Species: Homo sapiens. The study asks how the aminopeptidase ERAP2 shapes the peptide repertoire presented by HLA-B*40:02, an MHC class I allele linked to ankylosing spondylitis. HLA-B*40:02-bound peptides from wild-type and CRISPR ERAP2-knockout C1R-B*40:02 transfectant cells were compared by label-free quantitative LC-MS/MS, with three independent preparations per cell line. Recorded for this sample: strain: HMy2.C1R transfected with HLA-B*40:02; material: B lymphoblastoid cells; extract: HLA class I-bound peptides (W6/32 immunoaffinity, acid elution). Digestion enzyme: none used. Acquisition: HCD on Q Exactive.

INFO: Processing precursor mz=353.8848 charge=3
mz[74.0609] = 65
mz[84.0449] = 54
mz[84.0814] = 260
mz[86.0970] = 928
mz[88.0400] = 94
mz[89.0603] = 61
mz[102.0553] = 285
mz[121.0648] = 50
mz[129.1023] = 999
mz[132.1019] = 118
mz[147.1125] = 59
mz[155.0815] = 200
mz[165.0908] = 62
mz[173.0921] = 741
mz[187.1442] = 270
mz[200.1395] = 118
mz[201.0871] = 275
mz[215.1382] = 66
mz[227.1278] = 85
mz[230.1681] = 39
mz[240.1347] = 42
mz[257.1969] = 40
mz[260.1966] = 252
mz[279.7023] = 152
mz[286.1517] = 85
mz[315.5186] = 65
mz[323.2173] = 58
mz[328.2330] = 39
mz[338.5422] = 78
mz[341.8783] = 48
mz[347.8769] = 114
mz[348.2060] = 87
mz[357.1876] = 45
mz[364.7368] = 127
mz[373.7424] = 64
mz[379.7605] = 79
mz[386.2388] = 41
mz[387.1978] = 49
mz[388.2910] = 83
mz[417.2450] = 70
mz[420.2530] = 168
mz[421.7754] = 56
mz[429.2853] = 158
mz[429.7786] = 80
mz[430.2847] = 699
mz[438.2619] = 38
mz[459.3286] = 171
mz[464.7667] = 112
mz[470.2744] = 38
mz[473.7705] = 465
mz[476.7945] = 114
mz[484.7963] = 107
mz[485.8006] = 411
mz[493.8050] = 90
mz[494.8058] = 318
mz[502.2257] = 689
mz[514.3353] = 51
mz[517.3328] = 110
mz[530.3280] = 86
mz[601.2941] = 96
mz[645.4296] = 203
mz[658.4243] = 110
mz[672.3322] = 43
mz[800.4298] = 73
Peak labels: immonium T at 74.06, immonium E-18 at 84.04, immonium K-17 at 84.08, immonium L/I at 86.10, immonium E at 102.06, y1 at 132.10, a2 at 173.09, internal-TL-28 at 187.14, b2 at 201.09, internal-TL at 215.14, internal-KK at 257.20, y2 at 260.20, y5^2 at 323.22, parent-17^3 at 348.21, y6^2 at 379.76, internal-KKE at 386.24, y7-17^2 at 421.78, y7^2 at 430.28, y8-18^2 at 485.80, y8^2 at 494.81, internal-KKEK at 514.34, y4 at 517.33, parent^2 at 530.33, y5 at 645.43
First choice: AETLKKEKL 99%
Molecular formula: C47H86N12O15; Calculated mass: 1058.6336 Da; Precursor error: -0.9 ppm; Backbone bonds with an ion: 7 of 8; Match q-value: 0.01; Species: Homo sapiens; Residues whose order the peaks leave open: K6-E7
Looks chimeric with: RETDVAKKI/3 at m/z 353.88, with b2 at 286.15, b3 at 387.20, y3 at 388.29, y4 at 459.33, b4 at 502.23, b5 at 601.29, b6 at 672.33, b7 at 800.43